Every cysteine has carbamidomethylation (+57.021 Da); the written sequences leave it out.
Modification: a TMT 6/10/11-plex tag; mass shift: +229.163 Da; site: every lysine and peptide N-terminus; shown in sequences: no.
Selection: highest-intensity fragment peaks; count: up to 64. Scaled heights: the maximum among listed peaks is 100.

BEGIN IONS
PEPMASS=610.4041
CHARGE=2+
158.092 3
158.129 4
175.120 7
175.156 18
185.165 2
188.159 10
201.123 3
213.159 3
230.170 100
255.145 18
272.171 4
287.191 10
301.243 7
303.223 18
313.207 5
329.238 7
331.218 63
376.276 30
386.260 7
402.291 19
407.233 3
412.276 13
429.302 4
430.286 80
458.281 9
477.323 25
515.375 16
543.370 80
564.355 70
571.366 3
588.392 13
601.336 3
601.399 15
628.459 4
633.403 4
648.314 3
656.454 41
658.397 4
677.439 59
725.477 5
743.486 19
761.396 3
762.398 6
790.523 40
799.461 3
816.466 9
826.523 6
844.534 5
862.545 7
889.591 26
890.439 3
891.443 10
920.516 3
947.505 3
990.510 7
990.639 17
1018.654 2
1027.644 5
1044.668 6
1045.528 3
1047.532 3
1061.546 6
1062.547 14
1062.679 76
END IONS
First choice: TVIISTK
Assignment confidence: high, 98%
Alternative assignments: none in contention
Modified residues: only the fixed ones; Precursor error: -1.4 ppm; Intensity explained: 69%; Bonds covered: 6 of 6; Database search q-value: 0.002; Measured neutral mass: 1218.794 Da
Explained peaks: int VI-28 at 185.17 | int IS at 201.12 | int VI at 213.16 | intact tag at 230.17 | a1 at 303.22 | b1 at 331.22 | y1 at 376.28 | a2 at 402.29 | b2-18 at 412.28 | b2 at 430.29 | y2 at 477.32 | a3 at 515.38 | b3 at 543.37 | y3 at 564.36 | p-18(2+) at 601.40 | a4 at 628.46 | b4 at 656.45 | y4 at 677.44 | b5-18 at 725.48 | b5 at 743.49 | y5 at 790.52 | b6-18 at 826.52 | b6 at 844.53 | y6 at 889.59

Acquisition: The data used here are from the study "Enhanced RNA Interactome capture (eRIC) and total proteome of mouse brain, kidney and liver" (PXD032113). Organism(s): Mus musculus. Conditions of this sample: strain: C57BL/6J; genotype: wild type. Peptides were produced with trypsin as the protease. Acquisition instrument: Orbitrap Fusion Lumos.